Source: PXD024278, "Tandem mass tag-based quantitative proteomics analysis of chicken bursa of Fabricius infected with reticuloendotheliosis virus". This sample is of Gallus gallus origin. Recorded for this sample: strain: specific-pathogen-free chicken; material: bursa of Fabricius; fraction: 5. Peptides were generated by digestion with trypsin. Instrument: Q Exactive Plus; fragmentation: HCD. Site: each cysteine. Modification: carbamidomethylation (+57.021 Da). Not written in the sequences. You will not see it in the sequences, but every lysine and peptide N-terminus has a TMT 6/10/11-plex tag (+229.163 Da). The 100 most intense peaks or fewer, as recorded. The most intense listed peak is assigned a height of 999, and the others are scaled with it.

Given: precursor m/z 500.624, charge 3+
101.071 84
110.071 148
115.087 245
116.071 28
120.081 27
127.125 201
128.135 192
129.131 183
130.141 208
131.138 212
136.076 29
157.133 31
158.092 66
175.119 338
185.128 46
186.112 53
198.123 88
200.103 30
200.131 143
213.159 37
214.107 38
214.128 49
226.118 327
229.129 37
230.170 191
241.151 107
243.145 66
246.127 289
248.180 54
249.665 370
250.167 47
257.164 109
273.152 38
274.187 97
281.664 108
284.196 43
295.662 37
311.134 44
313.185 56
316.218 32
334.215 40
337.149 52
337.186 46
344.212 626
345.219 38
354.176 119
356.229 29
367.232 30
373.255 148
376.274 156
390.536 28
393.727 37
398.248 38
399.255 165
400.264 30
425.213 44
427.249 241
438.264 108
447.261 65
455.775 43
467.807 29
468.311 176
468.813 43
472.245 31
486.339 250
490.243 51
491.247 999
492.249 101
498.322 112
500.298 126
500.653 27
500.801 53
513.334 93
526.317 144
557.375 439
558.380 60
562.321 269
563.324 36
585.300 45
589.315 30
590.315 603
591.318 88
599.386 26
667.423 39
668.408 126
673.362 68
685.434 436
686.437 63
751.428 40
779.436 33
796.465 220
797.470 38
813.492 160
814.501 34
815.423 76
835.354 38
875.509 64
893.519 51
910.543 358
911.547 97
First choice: NM[+15.9949]VPQQALVVR
How sure: confident
Modified residues: oxidation on M2 | Theoretical neutral mass: 1498.8493 Da | Explained intensity: 69% | Bond coverage: 10 of 10 | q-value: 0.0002 | Order not shown by the fragments: none
Matched peaks:
491.247 b2
344.212 b1
590.315 b3
557.375 y5
685.434 y6
910.543 y8
175.119 y1
226.118 internal PQ
562.321 a3
486.339 y4
427.249 b2-CH4SO
796.465 y7-NH3
131.138 tag reporter
130.141 tag reporter
127.125 tag reporter
128.135 tag reporter
230.170 cleaved tag
129.131 tag reporter
813.492 y7
373.255 y3
526.317 b3-CH4SO
668.408 y6-NH3
354.176 internal PQQ
492.249 b2 13C
274.187 y2
911.547 y8 13C
198.123 internal PQ-CO
591.318 b3 13C
101.071 immonium Q
815.423 b5
158.092 y1-NH3
447.261 y8-NH3²⁺
686.437 y6 13C
558.380 y5 13C
313.185 internal QAL
893.519 y8-NH3
185.128 internal AL
425.213 internal PQQA
455.775 y8²⁺
284.196 internal ALV
751.428 b5-CH4SO
797.470 y7-NH3 13C
345.219 b1 13C
213.159 internal LV
563.324 a3 13C
814.501 y7 13C
316.218 a1
157.133 internal AL-CO
200.103 internal QA
356.229 y3-NH3